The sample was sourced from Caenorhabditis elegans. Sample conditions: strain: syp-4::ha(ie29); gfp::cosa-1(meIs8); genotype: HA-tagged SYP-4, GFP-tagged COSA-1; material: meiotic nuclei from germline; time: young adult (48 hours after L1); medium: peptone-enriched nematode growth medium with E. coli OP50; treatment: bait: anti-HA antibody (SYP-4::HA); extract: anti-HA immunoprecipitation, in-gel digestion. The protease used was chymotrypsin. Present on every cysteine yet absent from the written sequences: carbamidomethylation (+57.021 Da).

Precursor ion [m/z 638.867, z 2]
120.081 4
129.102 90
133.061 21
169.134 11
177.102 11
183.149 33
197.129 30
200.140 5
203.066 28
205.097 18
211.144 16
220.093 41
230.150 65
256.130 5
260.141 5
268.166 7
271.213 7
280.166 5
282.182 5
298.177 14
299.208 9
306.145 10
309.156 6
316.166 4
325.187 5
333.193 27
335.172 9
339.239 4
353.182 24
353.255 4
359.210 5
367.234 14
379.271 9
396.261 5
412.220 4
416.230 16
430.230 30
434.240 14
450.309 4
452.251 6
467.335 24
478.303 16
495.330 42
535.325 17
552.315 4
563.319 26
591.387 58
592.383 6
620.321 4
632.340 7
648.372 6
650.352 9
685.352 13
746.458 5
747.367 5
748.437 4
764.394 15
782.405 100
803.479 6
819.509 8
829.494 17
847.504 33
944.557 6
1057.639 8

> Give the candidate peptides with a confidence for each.
KAPVVPPGTPISN
How sure: high

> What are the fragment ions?
| m/z | ion |
|---|---|
| 133.061 | y1 |
| 200.140 | b2 |
| 203.066 | y2-NH3 |
| 220.093 | y2 |
| 256.130 | int. PGT |
| 268.166 | int. APV |
| 280.166 | b3-NH3 |
| 298.177 | int. PIS |
| 353.182 | int. PPGT |
| 367.234 | int. APVV |
| 396.261 | b4 |
| 412.220 | y4-H2O |
| 430.230 | y4 |
| 467.335 | a5 |
| 478.303 | b5-NH3 |
| 495.330 | b5 |
| 563.319 | int. PPGTPI |
| 592.383 | b6 |
| 685.352 | y7 |
| 746.458 | b8 |
| 764.394 | y8-H2O |
| 782.405 | y8 |
| 819.509 | a9 |
| 829.494 | b9-H2O |
| 847.504 | b9 |
| 944.557 | b10 |
| 1057.639 | b11 |

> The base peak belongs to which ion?
The identity of the m/z 782.405 peak is y8: the last 8 residues (PPGTPISN), charge 1+.